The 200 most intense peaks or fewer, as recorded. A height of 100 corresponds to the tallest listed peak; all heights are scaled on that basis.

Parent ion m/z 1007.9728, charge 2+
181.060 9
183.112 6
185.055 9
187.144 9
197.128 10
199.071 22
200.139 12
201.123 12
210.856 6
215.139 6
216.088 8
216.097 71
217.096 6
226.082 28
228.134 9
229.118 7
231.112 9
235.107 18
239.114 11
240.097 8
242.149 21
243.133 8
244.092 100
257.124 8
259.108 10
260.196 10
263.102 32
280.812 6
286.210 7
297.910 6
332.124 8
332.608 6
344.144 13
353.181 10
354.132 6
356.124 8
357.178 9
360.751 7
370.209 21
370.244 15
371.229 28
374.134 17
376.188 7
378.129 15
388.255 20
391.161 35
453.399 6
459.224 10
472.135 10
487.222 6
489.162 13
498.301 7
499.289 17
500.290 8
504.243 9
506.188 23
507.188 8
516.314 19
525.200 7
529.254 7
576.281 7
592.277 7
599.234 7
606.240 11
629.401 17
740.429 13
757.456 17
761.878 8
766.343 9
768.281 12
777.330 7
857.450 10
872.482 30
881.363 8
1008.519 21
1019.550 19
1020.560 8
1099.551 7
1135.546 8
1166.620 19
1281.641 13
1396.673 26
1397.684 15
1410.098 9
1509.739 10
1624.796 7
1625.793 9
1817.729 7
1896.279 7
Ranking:
  NEFDLDDFFDQLQQLK 0.99
Modified residues: none
Theoretical neutral mass: 2013.9320 Da
Explained intensity: 66%
Bonds covered: 13 of 15
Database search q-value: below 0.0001
Protein: Signal recognition particle protein (ffh, Q8KD87)
Position in protein: 325-340
Taxon: Chlorobaculum tepidum
Stretches of unproven order: N1-E2, L15-K16
Peak annotations: 201.123 internal DL-CO | 216.097 a2+ | 226.082 b2-H2O+ | 229.118 internal DL | 235.107 internal FD-CO | 242.149 internal QL | 244.092 b2+ | 257.124 internal QQ | 260.196 y2+ | 263.102 internal FD | 344.144 internal DLD | 357.178 internal DQL | 370.209 internal QLQ | 370.244 y3-H2O+ | 371.229 y3-NH3+ | 374.134 b3-NH3+ | 376.188 internal FDL | 378.129 internal DDF | 388.255 y3+ | 391.161 b3+ | 489.162 b4-NH3+ | 498.301 y4-H2O+ | 499.289 y4-NH3+ | 500.290 y4-NH3+ isotope | 504.243 internal FDQL | 506.188 b4+ | 507.188 b4+ isotope | 516.314 y4+ | 525.200 internal DDFF | 629.401 y5+ | 740.429 y6-NH3+ | 757.456 y6+ | 872.482 y7+ | 1019.550 y8+ | 1020.560 y8+ isotope | 1166.620 y9+ | 1281.641 y10+ | 1396.673 y11+ | 1397.684 y11+ isotope | 1624.796 y13+ | 1625.793 y13+ isotope

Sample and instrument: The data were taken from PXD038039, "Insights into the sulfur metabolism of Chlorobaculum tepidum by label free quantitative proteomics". The sample was sourced from Chlorobaculum tepidum TLS. Experimental condition: material: whole cell lysate; time: 20 hours post incubation. Digestion protease: trypsin. Fragmentation technique: HCD.